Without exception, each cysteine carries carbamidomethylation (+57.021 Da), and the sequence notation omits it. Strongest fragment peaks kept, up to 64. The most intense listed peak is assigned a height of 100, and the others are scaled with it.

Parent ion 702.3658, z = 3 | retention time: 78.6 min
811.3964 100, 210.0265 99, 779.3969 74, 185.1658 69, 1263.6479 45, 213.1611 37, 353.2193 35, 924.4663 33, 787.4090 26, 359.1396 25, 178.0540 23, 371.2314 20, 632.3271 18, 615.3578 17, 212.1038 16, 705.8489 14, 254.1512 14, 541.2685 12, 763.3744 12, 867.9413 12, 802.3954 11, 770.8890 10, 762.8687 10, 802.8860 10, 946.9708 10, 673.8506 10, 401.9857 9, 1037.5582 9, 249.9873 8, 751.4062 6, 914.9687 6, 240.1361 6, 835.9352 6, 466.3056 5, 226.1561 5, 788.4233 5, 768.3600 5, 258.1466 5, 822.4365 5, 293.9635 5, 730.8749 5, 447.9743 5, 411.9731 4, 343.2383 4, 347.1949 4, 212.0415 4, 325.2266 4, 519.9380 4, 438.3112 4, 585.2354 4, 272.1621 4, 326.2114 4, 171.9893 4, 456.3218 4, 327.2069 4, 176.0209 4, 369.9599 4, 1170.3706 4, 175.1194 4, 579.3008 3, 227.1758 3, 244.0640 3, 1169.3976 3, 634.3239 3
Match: IVGTIPNM(+15.99)PEIHGDGAGVGVR
P(correct): 99%
Chemical formula: C90H149N27O29S
Calculated monoisotopic mass: 2104.0735 Da
Explained intensity: 71%
Bonds covered: 11 of 20
Precursor neutral mass: 2104.076 Da
Peaks accounted for: 175.1194 [y1], 185.1658 [a2], 212.1038 [int. PN], 213.1611 [b2], 240.1361 [int. VGT-H2O], 254.1512 [int. GTI-H2O], 258.1466 [int. VGT], 272.1621 [int. GTI], 343.2383 [a4], 353.2193 [b4-H2O], 359.1396 [int. PNM(+15.99)], 371.2314 [b4], 466.3056 [b5-H2O], 585.2354 [int. PNM(+15.99)PE], 615.3578 [y7], 632.3271 [y13++], 673.8506 [y14-CH4SO++], 705.8489 [y14++], 762.8687 [y15++], 763.3744 [y15++ isotope], 779.3969 [y16-CH4SO++], 787.4090 [y9], 802.3954 [y16-H2O++], 802.8860 [y16-NH3++], 811.3964 [y16++], 835.9352 [y17-CH4SO++], 867.9413 [y17++], 914.9687 [y19-CH4SO++], 924.4663 [y10], 946.9708 [y19++], 1037.5582 [y11], 1263.6479 [y13]

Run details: The protease here was trypsin. Recorded on Q Exactive.